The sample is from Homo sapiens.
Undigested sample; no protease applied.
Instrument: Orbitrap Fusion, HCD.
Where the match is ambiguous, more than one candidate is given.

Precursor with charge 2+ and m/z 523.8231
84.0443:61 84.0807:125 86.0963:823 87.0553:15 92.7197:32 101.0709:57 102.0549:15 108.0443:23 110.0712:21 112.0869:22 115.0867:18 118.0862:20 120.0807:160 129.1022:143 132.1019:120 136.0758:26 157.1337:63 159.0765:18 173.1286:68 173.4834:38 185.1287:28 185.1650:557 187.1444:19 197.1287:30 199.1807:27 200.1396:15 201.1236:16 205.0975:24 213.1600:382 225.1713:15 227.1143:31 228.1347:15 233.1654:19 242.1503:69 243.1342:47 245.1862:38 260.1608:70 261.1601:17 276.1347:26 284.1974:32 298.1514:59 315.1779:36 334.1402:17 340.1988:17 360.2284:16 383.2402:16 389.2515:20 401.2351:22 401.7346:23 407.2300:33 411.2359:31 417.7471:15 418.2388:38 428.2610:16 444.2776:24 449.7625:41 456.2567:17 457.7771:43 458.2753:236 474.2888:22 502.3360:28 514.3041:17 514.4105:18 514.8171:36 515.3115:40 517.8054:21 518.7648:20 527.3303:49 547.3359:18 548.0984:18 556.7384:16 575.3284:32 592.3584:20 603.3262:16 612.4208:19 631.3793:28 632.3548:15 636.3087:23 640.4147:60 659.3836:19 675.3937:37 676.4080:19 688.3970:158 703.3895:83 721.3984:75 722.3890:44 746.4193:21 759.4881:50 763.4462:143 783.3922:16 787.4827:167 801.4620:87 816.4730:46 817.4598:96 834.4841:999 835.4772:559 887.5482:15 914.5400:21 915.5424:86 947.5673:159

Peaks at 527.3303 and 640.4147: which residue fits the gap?
The residue matching the gap of 113.0844 is leucine or isoleucine (L/I), residue mass 113.0841.

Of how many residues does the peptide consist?
9 residues long.

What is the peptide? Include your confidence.
* VLASRLFQL: confident, 99%

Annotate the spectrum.
132.10 → y(1)
260.16 → y(2)
407.23 → y(3)
676.41 → y(5)
763.45 → y(6)
834.48 → y(7)
417.75 → y(7)++
947.57 → y(8)
474.29 → y(8)++
213.16 → b(2)
284.20 → b(3)
527.33 → b(5)
640.41 → b(6)
787.48 → b(7)
915.54 → b(8)
458.28 → b(8)++
242.15 → y(2)-H2O
243.13 → y(2)-NH3
659.38 → y(5)-NH3
746.42 → y(6)-NH3
816.47 → y(7)-H2O
817.46 → y(7)-NH3
449.76 → b(8)-NH3++
185.17 → a(2)
612.42 → a(6)
759.49 → a(7)
887.55 → a(8)
514.82 → prec-H2O++
515.31 → prec-NH3++
157.13 → internal LA-CO
159.08 → internal AS
185.13 → internal LA
233.17 → internal LF-CO
261.16 → internal LF
276.13 → internal FQ
315.18 → internal ASR
428.26 → internal LASR
84.04 → imm. Q-NH3
86.10 → imm. L/I
101.07 → imm. Q
112.09 → imm. R-NH3
120.08 → imm. F
Probable second peptide in the scan: VLFGEITRL, charge 2, m/z 524.31; its peaks: b(3) 360.23, y(3) 389.25, y(4) 502.34, y(5) 631.38, y(6) 688.40